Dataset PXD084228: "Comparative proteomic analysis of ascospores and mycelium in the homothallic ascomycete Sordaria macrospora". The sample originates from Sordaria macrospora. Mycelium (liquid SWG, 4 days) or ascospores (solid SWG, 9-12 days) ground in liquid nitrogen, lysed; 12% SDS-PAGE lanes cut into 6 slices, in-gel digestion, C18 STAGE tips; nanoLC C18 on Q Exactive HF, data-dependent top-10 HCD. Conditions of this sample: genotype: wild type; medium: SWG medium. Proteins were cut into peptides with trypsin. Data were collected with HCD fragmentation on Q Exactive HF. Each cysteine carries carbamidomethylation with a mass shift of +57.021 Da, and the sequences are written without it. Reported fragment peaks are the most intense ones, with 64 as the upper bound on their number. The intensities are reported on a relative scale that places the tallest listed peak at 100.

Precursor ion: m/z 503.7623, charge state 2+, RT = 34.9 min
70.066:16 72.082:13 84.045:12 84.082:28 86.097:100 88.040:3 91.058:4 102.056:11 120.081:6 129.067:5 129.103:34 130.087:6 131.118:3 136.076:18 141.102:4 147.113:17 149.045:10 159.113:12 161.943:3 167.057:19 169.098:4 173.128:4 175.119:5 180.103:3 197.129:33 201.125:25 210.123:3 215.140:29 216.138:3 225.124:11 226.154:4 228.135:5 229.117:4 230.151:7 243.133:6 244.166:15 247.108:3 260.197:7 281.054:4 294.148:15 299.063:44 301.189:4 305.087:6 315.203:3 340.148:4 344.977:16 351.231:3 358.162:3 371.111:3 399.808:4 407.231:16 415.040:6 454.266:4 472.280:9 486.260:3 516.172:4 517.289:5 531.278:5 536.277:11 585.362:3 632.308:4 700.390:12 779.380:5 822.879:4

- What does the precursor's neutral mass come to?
  Computed: 1005.510 Da. Method: (m/z − 1.00728) × 2.

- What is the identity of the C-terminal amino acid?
  Lysine, i.e. K.

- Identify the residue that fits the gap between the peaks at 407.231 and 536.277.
  Between the peaks lies a gap of 129.046, matching glutamate (E), for which the residue mass is 129.043.

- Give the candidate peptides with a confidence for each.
  ELDIELM[+15.9949]K (very high, 99%)

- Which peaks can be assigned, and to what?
  86.10 Imm-L/I, 129.10 y1-H2O, 215.14 a2, 84.08 Imm-K-NH3, 147.11 y1, 407.23 y3, 294.15 y2, 700.39 y6-CH4SO, 84.05 Imm-E-H2O, 225.12 b2-H2O, 536.28 y4, 102.06 a1, 472.28 y4-CH4SO, 230.15 y2-CH4SO, 243.13 b2, 130.09 y1-NH3, 340.15 b3-H2O, 358.16 b3, 88.04 Imm-D, 585.36 y5-CH4SO